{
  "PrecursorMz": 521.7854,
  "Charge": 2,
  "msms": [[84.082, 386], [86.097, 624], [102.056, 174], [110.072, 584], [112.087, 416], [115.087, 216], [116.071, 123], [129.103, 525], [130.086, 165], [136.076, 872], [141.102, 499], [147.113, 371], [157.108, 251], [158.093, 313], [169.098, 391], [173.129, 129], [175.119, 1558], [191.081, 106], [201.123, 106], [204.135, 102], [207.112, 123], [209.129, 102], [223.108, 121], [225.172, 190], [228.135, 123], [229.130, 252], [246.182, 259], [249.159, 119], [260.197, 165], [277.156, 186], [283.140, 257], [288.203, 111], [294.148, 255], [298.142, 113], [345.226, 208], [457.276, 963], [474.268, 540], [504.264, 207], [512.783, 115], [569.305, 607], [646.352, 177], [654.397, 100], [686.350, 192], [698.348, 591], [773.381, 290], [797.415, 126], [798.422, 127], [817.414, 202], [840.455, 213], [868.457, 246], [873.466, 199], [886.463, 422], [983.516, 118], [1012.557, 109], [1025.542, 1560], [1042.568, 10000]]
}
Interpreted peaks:
* 175.119 = y1
* 345.226 = y3
* 474.268 = y4
* 686.350 = y6
* 773.381 = y7
* 886.463 = y8
* 569.305 = b5
* 698.348 = b6
* 797.415 = b7
* 868.457 = b8
* 157.108 = y1-H2O
* 158.093 = y1-NH3
* 229.130 = y2-NH3
* 840.455 = a8
* 512.783 = precursor-H2O^2
* 1042.568 = precursor
* 86.097 = imm L/I
* 102.056 = imm E
* 112.087 = imm R-NH3
* 798.422 = b7 isotope
Best candidate: RLSPDEVAR (confident, 99%)
Modified residues: none
Chemical formula: C43H75N15O15
Explained intensity: 63%
Cleavages seen: 7 of 8
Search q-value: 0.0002
From protein: Pup--protein ligase (pafA, A0ABY3Z9S6)
Location: 23-31
Taxon: Streptomyces rimosus
Observed mass: 1041.556 Da
Residues whose order the peaks leave open: P4-D5

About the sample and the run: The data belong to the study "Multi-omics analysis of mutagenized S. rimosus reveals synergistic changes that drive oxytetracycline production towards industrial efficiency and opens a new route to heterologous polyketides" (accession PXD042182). Species of origin: Streptomyces rimosus subsp. rimosus. Conditions of this sample: material: cells. Enzyme used for proteolysis: trypsin. Source instrument: Q Exactive HF. Multiply charged fragments may be listed at their singly charged m/z, since the data were charge-deconvoluted.